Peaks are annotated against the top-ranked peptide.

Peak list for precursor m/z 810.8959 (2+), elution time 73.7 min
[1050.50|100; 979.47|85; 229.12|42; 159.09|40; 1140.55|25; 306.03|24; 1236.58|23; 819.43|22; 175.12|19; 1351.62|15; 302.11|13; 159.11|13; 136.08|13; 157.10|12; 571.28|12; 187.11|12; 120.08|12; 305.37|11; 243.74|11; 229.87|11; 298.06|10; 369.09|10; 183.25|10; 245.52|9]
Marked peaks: y1 = 175.12; y7 = 819.43; y8 = 979.47; y9 = 1050.50; y10 = 1236.58; y11 = 1351.62; b2 = 157.10; b5 = 571.28; int(LD) = 229.12; int(DW) = 302.11; Imm-W = 159.09
Candidates, best first:
  VGLDWAC(+57.02)SMAEILR [99%]
Mods: carbamidomethylation on C7
Elemental formula: C70H113N19O21S2
Explained intensity: 69%
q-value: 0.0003
Source protein: Zinc finger ZZ-type and EF-hand domain-containing protein 1 (ZZEF1, O43149)
Organism: Homo sapiens
Observed mass: 1619.777 Da
Residues the ladder does not order: V1-G2, S8-L13

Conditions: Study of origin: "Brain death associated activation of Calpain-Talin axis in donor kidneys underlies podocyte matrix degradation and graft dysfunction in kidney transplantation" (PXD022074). The sample is from Homo sapiens. Recorded for this sample: run type: fraction series; material: kidney cortex biopsy, pooled; fraction: gel slice 03. The proteins had been digested by trypsin. Acquisition instrument: Q Exactive HF.